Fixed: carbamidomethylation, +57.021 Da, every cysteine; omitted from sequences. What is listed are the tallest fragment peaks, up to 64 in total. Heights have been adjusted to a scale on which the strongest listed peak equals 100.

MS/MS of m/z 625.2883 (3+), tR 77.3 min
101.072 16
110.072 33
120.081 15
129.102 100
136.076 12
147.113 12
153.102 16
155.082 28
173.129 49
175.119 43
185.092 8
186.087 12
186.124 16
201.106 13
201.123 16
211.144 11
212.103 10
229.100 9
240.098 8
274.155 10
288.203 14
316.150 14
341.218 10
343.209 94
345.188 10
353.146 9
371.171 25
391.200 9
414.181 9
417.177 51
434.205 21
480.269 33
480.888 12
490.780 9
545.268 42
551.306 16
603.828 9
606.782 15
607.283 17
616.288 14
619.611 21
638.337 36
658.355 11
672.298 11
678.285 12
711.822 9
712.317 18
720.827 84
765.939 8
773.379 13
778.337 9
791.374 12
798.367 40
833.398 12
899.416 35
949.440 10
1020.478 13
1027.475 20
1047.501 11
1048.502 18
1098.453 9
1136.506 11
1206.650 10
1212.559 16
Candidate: [+43.0058]-KFDPMGQQTCSAHPAR, high
Theoretical neutral mass: 1872.8359 Da; Precursor error: +3.8 ppm; Explained intensity: 54%; Protein: H/ACA ribonucleoprotein complex subunit 3 (NOP10, Q9NPE3); Residues: 19-34; Precursor neutral mass: 1872.843 Da; Order not shown by the fragments: K1-F2, G6-Q7, P14-A15
Fragment matches: 101.072 Imm-Q | 110.072 Imm-H | 120.081 Imm-F | 175.119 y1 | 186.087 GQ internal | 201.106 PM-CO internal | 229.100 PM internal | 343.209 y3 | 414.181 PMGQ internal | 417.177 b3-NH3 | 434.205 b3 | 480.269 y4 | 480.888 y13^3 | 551.306 y5 | 606.782 y11^2 | 607.283 y11^2+i | 619.611 p-NH3^3 | 638.337 y6 | 672.298 y12^2 | 711.822 y13-H2O^2 | 712.317 y13-NH3^2 | 720.827 y13^2 | 778.337 y14^2 | 798.367 y7 | 899.416 y8 | 1027.475 y9 | 1212.559 y11

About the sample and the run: Organism: Homo sapiens. Conditions of this sample: material: cell line; strain: SNU119. The protease here was trypsin. Ions fragmented via HCD.